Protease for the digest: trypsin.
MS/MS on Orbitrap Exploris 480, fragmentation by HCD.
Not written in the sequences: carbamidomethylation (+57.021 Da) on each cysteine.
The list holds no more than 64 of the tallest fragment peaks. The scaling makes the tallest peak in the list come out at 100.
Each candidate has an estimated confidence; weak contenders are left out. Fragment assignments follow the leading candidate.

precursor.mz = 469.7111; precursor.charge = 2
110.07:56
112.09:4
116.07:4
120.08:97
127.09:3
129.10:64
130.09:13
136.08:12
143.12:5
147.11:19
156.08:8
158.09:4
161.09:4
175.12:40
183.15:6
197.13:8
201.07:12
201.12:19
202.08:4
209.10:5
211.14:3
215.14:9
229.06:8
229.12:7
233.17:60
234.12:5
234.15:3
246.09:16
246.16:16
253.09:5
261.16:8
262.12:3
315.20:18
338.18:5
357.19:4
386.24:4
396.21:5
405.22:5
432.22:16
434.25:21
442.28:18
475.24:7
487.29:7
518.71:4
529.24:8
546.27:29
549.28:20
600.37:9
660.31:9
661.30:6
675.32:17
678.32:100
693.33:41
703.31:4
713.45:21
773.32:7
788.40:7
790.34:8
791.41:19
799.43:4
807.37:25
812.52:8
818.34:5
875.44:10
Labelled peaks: 175.12: y1, 246.16: y2, 432.22: y4, 546.27: y5, 693.33: y6, 807.37: y7, 246.09: b2, 158.09: y1-NH3, 357.19: y3-H2O, 529.24: y5-NH3, 675.32: y6-H2O, 790.34: y7-NH3, 229.06: b2-NH3, 112.09: immonium R-NH3, 120.08: immonium F
Best match: MNFNGEAR
Certainty: 99%
Modifications: none
Theoretical neutral mass: 937.4076 Da
Matched intensity: 33%
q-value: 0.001
Organism: Dehalobacter restrictus
Termini: one end was not made by the enzyme
Order not fixed by the main ion series: G5-E6